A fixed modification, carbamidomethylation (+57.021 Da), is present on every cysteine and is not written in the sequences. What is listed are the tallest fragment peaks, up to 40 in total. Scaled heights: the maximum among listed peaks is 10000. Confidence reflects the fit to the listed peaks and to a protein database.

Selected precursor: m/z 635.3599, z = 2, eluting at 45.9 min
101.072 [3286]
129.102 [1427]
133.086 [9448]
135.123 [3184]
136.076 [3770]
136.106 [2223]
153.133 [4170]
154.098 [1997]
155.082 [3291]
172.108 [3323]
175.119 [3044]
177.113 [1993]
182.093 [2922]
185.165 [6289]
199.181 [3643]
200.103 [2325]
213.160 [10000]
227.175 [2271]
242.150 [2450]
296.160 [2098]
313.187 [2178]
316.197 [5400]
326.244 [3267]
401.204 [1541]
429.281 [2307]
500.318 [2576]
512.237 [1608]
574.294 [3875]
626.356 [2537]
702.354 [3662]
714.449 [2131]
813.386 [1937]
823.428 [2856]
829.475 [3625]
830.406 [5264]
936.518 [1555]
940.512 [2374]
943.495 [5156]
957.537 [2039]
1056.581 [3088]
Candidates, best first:
#1 QALQDTLALYK(+6.02), 0.99
PTMs: a heavy SILAC label on K11
Elemental formula: C51[13C]6H94N14O18
Precursor mass error: -1.5 ppm
Matched intensity: 46%
Bonds covered: 8 of 10
Fragment matches:
101.072 [3286] a1
129.102 [1427] ?
133.086 [9448] ?
135.123 [3184] y1-H2O
136.076 [3770] imm(Y)
136.106 [2223] y1-NH3
153.133 [4170] y1
154.098 [1997] ?
155.082 [3291] ?
172.108 [3323] a2
175.119 [3044] ?
177.113 [1993] ?
182.093 [2922] b2-H2O
185.165 [6289] ?
199.181 [3643] ?
200.103 [2325] b2
213.160 [10000] ?
227.175 [2271] ?
242.150 [2450] int. LQ
296.160 [2098] b3-NH3
313.187 [2178] b3
316.197 [5400] y2
326.244 [3267] ?
401.204 [1541] int. DTLA
429.281 [2307] y3
500.318 [2576] y4
512.237 [1608] ?
574.294 [3875] ?
626.356 [2537] precursor-H2O++
702.354 [3662] ?
714.449 [2131] y6
813.386 [1937] ?
823.428 [2856] b8-H2O
829.475 [3625] y7
830.406 [5264] ?
936.518 [1555] b9-H2O
940.512 [2374] y8-NH3
943.495 [5156] ?
957.537 [2039] y8
1056.581 [3088] ?

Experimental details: organism=Mus musculus. Enzyme: trypsin. Acquired on LTQ Orbitrap Velos with HCD.